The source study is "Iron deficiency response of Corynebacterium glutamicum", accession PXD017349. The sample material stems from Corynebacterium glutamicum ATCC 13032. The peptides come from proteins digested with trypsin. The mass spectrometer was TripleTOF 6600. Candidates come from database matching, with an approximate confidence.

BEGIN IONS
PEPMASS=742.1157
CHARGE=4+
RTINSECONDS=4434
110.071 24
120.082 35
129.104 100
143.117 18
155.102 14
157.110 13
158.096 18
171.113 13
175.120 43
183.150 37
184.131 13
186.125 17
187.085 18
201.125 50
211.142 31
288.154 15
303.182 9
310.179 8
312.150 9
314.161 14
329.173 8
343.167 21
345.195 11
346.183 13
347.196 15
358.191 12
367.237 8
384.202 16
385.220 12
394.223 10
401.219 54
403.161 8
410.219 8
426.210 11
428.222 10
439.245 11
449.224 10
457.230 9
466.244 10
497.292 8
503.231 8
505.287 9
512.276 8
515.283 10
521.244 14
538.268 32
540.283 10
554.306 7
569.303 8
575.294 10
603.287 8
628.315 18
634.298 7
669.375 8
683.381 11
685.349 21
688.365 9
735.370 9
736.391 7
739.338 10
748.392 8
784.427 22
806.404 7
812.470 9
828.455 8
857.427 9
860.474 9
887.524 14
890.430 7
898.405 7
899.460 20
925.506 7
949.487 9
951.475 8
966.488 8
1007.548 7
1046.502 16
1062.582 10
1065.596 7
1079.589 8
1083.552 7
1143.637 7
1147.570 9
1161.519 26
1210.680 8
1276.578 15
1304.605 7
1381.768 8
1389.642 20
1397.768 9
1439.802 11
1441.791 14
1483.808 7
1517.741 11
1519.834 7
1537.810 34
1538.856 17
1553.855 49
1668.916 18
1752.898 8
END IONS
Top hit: EVTGKPIMFASTGEKLDDFDVFHPER (confidence 90%)
Modified residues: none; Explained intensity: 28%; Protein match: Signal recognition particle protein (ffh, Q8NNW9); Taxon: Corynebacterium glutamicum; Residues the ladder does not order: E1-K5, P6-E14, F19-V21, P24-E25
Fragment ions: y_3 at 401.22, a_2 at 201.13, y_1 at 175.12, F immonium at 120.08, y_4 at 538.27, y_9 at 1161.52, H immonium at 110.07, y_5 at 685.35, y_11 at 1389.64, y_8 at 1046.50, y_6-NH3 2+ at 384.20, y_10 at 1276.58, y_4-NH3 at 521.24, y_1-H2O at 157.11, y_12 at 1517.74, b_5 at 515.28, b_3-H2O at 312.15, b_18-H2O 2+ at 951.48